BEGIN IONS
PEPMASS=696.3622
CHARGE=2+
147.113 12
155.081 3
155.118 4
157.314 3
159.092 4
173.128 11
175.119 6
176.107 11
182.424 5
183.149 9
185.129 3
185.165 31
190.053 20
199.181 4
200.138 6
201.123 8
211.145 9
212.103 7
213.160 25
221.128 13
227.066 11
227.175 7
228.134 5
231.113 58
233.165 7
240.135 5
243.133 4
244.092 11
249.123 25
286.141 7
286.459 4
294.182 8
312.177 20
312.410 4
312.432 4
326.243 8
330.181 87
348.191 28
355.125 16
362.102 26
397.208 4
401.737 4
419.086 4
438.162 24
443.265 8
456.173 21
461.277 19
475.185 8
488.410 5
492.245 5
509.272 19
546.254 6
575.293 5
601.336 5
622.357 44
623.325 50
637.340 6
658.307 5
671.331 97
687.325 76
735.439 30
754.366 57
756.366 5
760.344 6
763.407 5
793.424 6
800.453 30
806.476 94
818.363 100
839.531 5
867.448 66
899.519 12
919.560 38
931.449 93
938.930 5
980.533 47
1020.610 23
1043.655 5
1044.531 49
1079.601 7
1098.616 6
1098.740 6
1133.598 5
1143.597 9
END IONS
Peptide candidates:
#1 FTVLLMPNGPM[+15.9949]R (tentative)
#2 FTVLLM[+15.9949]PNGPMR (tentative)
The fragments leave the site open.
Protein match: Proliferation-associated protein 2G4 (Pa2g4, P50580); Location: 321-332; Protein's organism: Mus musculus
Identified fragments for the leading candidate: 175.119: y(1) | 687.325: y(6) | 818.363: y(7) | 931.449: y(8) | 1044.531: y(9) | 1143.597: y(10) | 249.123: b(2) | 348.191: b(3) | 461.277: b(4) | 623.325: y(6)-CH4SO | 754.366: y(7)-CH4SO | 867.448: y(8)-CH4SO | 980.533: y(9)-CH4SO | 1079.601: y(10)-CH4SO | 231.113: b(2)-H2O | 330.181: b(3)-H2O | 443.265: b(4)-H2O | 221.128: a(2) | 326.243: internal VLL

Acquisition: Species sampled: Mus musculus. Recorded for this sample: material: RNA pull-down eluate from differentiated neuronal cell lysate; extract: desthiobiotinylated RNA affinity purification. Digestion: trypsin. Mass spectrometer: Q Exactive HF. Peaks come from MaxQuant's processed lists, in which most multiply charged fragments are given as 1+.